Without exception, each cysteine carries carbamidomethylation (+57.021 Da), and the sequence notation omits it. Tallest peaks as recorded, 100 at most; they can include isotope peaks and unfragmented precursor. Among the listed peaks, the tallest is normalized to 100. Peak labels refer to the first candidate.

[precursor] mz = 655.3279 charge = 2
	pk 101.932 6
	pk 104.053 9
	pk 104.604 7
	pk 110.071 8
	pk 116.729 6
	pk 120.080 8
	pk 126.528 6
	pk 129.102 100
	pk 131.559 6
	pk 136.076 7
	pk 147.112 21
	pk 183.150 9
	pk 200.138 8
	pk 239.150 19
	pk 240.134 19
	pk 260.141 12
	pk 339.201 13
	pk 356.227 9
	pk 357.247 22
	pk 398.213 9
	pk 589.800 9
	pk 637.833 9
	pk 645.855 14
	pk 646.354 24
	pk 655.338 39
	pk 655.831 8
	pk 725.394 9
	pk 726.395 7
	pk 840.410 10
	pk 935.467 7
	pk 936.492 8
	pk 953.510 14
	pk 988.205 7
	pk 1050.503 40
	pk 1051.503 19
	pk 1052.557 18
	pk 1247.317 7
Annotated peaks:
- 104.053: Imm-M
- 120.080: Imm-F
- 129.102: y1-18
- 147.112: y1
- 260.141: b2
- 357.247: y3
- 589.800: y10^2+
- 935.467: y8
- 1050.503: y9
- 1051.503: y9 13C
Peptide call: MKDDQSFTPIK
Reliability: secure
Competing matches: n/a
Modified residues: none; Precursor mass error: +2.2 ppm; Bonds covered: 5 of 10; From protein: Inner spore coat protein (BATR1942_01030, A0ABM5LTJ9); Protein positions: 1-11; Protein's organism: Bacillus atrophaeus; Neutral mass: 1308.641 Da

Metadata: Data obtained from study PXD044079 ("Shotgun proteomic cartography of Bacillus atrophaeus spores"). Taxonomy: Bacillus atrophaeus ATCC 9372. Sample details: strain: ATCC 9372; material: spores; extract: SDS-PAGE single band, trypsin digest. Proteins were subjected to digestion with trypsin. Data were collected on Q Exactive HF.